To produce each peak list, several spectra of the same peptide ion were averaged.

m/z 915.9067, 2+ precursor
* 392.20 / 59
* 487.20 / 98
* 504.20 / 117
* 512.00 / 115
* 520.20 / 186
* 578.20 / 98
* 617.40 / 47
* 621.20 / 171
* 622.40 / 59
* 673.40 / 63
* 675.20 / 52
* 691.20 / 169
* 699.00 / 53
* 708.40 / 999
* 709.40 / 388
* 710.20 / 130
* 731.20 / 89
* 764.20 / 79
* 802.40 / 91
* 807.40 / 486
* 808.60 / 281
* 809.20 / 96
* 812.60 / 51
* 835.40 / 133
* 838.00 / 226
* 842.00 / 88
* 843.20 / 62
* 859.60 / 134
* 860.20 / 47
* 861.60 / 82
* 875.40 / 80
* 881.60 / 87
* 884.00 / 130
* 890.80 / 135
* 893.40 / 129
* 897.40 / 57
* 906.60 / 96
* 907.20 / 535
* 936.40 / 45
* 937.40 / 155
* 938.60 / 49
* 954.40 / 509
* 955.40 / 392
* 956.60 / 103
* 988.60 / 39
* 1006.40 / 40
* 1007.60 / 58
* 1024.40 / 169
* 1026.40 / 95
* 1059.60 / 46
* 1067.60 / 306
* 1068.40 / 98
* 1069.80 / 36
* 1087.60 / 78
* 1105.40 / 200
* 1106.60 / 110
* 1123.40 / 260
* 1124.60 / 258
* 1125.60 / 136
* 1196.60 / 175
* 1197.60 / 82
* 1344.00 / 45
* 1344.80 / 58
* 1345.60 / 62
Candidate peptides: {"GEDGEM[+15.9949]ELFVSTQSASK": "high, 99%"}
Mods: oxidation on M6; Molecular formula: C75H119N19O32S; Theoretical neutral mass: 1829.7989 Da; Intensity explained: 60%; Bonds covered: 8 of 16; Residues whose order the peaks leave open: G1-M6, S14-K17
Matched peaks: 392.20 (y4) | 520.20 (y5) | 621.20 (y6) | 708.40 (y7) | 709.40 (y7 isotope) | 764.20 (b7) | 807.40 (y8) | 808.60 (y8 isotope) | 907.20 (parent-H2O(2+)) | 936.40 (y9-H2O) | 937.40 (y9-NH3) | 938.60 (y9-NH3 isotope) | 954.40 (y9) | 955.40 (y9 isotope) | 1006.40 (b9-H2O) | 1024.40 (b9) | 1067.60 (y10) | 1068.40 (y10 isotope) | 1105.40 (b10-H2O) | 1106.60 (b10-H2O isotope) | 1123.40 (b10) | 1196.60 (y11) | 1197.60 (y11 isotope)

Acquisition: Source organism: Danio rerio. Spectra were acquired by CID fragmentation. Fragments were measured at unit resolution, so match them within 0.5 m/z.